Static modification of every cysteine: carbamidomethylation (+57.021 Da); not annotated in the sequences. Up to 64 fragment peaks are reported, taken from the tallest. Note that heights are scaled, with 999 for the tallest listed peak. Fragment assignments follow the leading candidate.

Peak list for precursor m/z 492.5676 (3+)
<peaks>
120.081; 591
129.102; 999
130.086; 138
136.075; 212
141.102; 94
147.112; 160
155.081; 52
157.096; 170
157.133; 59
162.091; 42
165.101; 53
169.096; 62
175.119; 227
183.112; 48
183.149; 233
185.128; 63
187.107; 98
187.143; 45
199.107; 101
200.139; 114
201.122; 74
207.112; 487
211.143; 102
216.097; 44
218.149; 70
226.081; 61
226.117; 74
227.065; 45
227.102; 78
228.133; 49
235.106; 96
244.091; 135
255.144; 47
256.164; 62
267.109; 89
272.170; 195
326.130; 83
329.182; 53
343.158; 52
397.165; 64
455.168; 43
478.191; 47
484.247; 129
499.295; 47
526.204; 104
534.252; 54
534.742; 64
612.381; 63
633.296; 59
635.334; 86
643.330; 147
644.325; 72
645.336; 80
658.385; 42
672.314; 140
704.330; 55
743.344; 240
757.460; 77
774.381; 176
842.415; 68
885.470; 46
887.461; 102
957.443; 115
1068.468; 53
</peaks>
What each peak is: a_2+ = 129.102 | imm. F = 120.081 | internal-SF-CO = 207.112 | y_7+ = 743.344 | b_2+ = 157.096 | y_1+ = 147.112 | y_6+ = 672.314 | y_1-NH3+ = 130.086 | internal-QD = 244.091 | y_4+ = 484.247 | y_9+ = 957.443 | y_2-H2O+ = 200.139 | internal-VS = 187.107 | internal-SF = 235.106 | internal-HE = 267.109 | y_2-NH3+ = 201.122 | b_3-H2O+ = 226.117 | y_2+ = 218.149 | y_8+ = 842.415 | internal-AGMH = 397.165 | y_10-NH3++ = 534.742 | internal-VS-H2O = 169.096 | y_10-H2O++ = 534.252 | y_3-H2O+ = 329.182 | y_10-NH3+ = 1068.468 | internal-QDV = 343.158 | internal-VAG = 228.133 | internal-SFQD = 478.191 | internal-QD-CO = 216.097 | internal-GMHE = 455.168
ID: GVSFQDVAGMHEAK
Certainty: secure
Next best: none
PTMs: none
Calculated monoisotopic mass: 1474.6875 Da
Precursor mass error: -4.4 ppm
Explained intensity: 60%
Bonds covered: 8 of 13
Taxon: Mus musculus
Measured neutral mass: 1474.681 Da
Residues whose order the peaks leave open: G1-V2, S3-Q5, G9-M10, H11-E12

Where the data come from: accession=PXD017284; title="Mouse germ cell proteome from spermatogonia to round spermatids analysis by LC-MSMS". The sample was taken from Mus musculus. Sample details: material: male germ cells; fraction: fraction 2. The proteins had been digested by trypsin. Which instrument and fragmentation? Q Exactive HF and HCD.